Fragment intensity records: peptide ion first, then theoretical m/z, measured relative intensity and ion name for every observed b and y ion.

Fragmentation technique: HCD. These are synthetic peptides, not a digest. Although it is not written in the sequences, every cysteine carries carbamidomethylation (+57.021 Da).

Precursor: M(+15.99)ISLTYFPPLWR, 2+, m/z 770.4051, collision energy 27
261.127	47	b2
348.159	32	b3
361.198	6	y2
461.243	6	b4
562.291	12	b5
571.335	11	y4
668.388	100	y5
815.456	55	y6
872.422	8	b7
978.520	57	y7
1079.567	65	y8
1192.651	25	y9
1279.683	59	y10

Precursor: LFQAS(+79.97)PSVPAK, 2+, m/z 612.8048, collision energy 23
147.113	20	y1
218.150	3	y2
261.160	32	b2
315.203	100	y3
389.218	25	b3
414.271	5	y4
460.255	7	b4
482.729	52	y9^2
556.263	31	y10^2
598.356	27	y6
765.354	20	y7
836.391	46	y8
964.450	16	y9
1111.518	4	y10

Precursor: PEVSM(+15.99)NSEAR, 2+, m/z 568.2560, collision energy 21
175.119	6	y1
227.103	95	b2
246.156	38	y2
326.171	55	b3
375.199	4	y3
405.674	3	y7^2
413.203	9	b4
455.208	15	y8^2
462.231	8	y4
519.730	6	y9^2
560.238	15	b5
576.274	15	y5
674.281	2	b6
723.309	11	y6
810.341	69	y7
890.356	22	b8
909.409	100	y8
961.393	6	b9
1038.452	18	y9

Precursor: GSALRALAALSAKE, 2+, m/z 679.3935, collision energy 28
148.060	6	y1
276.155	57	y2
329.182	1	b4
347.193	20	y3
406.243	7	b9^2
434.225	28	y4
462.785	8	b10^2
485.283	4	b5
506.301	9	b11^2
541.819	2	b12^2
547.309	10	y5
556.320	2	b6
605.867	8	b13^2
618.346	8	y6
650.883	1	y13^2
669.404	14	b7
689.383	6	y7
740.441	15	b8
802.467	2	y8
811.478	27	b9
873.504	3	y9
924.562	46	b10
1011.595	35	b11
1082.632	100	b12

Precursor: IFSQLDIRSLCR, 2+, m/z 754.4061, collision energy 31
175.119	62	y1
261.160	17	b2
335.150	4	y2
348.192	4	b3
402.729	100	y6^2
460.243	7	y7^2
476.250	4	b4
516.785	3	y8^2
535.266	11	y4
624.330	8	y10^2
697.864	9	y11^2
704.361	13	b6
804.451	26	y6
919.478	3	y7
973.547	5	b8
1247.652	3	y10
1333.693	10	b11

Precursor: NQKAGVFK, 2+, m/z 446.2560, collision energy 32
147.113	49	y1
243.109	31	b2
294.181	51	y2
325.205	9	y6^2
371.204	2	b3
389.235	8	y7^2
393.250	4	y3
442.241	6	b4
450.271	29	y4
499.262	5	b5
521.308	78	y5
598.331	13	b6
649.403	100	y6
745.399	5	b7
777.462	10	y7

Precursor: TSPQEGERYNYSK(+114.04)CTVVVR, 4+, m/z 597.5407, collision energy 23
189.087	17	b2
367.205	1	y6^2
373.256	3	y3
472.324	3	y4
543.241	2	b5
573.372	4	y5
615.641	2	y14^3
658.655	3	y15^3
701.341	3	y16^3
733.403	4	y6
733.692	100	y17^3
762.703	4	y18^3
987.479	3	y15^2

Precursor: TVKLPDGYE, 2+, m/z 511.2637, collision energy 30
148.060	100	y1
201.123	40	b2
311.124	20	y2
329.218	6	b3
356.205	4	b7^2
437.737	2	b8^2
442.302	26	b4
580.225	53	y5
654.382	4	b6
711.404	33	b7
821.404	90	y7
874.467	14	b8
920.472	6	y8

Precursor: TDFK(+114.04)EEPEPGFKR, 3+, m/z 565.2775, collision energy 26
175.119	4	y1
217.082	24	b2
302.682	84	y5^2
364.150	7	b3
415.730	45	y7^2
432.690	3	b6^2
450.282	2	y3
480.251	5	y8^2
481.217	6	b7^2
507.304	9	y4
544.772	16	y9^2
545.738	7	b8^2
604.357	100	y5
606.288	10	b4
665.841	23	y10^2
733.399	5	y6
735.331	9	b5
739.375	50	y11^2
796.889	14	y12^2
830.452	21	y7
864.373	25	b6
959.495	2	y8
961.426	2	b7
1088.537	2	y9
1090.469	18	b8

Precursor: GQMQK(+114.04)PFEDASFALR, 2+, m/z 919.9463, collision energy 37
175.119	11	y1
186.087	27	b2
317.128	7	b3
359.240	3	y3
445.186	3	b4
506.309	2	y4
593.341	3	y5
664.378	32	y6
687.324	1	b5
697.857	2	y11^2
779.405	11	y7
908.447	6	y8
1055.516	8	y9
1152.568	100	y10
1394.706	9	y11
1522.765	1	y12

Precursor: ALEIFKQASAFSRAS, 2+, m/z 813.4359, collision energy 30
185.128	43	b2
314.171	96	b3
420.220	9	y4
427.255	30	b4
526.778	22	y10^2
567.289	13	y5
574.324	9	b5
600.312	22	y11^2
638.326	13	y6
656.854	26	y12^2
721.375	26	y13^2
725.358	43	y7
760.915	13	b14^2
777.917	9	y14^2
796.395	65	y8
830.477	17	b7
901.514	9	b8
924.453	100	y9
1052.548	57	y10
1199.617	65	y11
1312.701	9	y12
1441.743	9	y13

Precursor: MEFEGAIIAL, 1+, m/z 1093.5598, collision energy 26
203.139	1	y2
261.090	7	b2
316.223	2	y3
408.159	10	b3
429.307	2	y4
537.201	10	b4
594.223	4	b5
665.260	79	b6
778.344	100	b7
891.428	39	b8
962.465	22	b9